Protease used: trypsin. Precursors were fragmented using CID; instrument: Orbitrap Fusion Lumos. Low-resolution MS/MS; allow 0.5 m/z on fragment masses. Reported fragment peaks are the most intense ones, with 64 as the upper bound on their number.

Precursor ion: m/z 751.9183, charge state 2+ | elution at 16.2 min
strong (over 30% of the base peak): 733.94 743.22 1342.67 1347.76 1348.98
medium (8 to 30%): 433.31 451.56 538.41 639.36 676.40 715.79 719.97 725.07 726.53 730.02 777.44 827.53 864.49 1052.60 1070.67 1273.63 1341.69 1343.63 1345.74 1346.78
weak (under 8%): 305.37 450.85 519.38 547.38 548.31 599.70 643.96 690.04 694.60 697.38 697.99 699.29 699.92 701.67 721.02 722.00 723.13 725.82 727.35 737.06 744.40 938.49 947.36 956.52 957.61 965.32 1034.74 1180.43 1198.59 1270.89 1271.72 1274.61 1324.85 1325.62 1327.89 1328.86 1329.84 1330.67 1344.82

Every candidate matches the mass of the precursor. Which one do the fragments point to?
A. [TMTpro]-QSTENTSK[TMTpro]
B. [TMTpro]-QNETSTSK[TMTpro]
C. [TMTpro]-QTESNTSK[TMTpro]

B. Matched b and y ion counts: 8 for A, 14 for B and 8 for C.

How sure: 0.99
Assignments: {"b1": 433.31, "y1": 451.56, "a2": 519.38, "y2": 538.41, "b2": 547.38, "b2 isotope": 548.31, "y3": 639.36, "b3": 676.40, "y4": 726.53, "y4 isotope": 727.35, "p-H2O++": 743.22, "b4": 777.44, "y5": 827.53, "b5": 864.49, "y6-H2O": 938.49, "y6": 956.52, "y6 isotope": 957.61, "b7": 1052.60, "y7": 1070.67}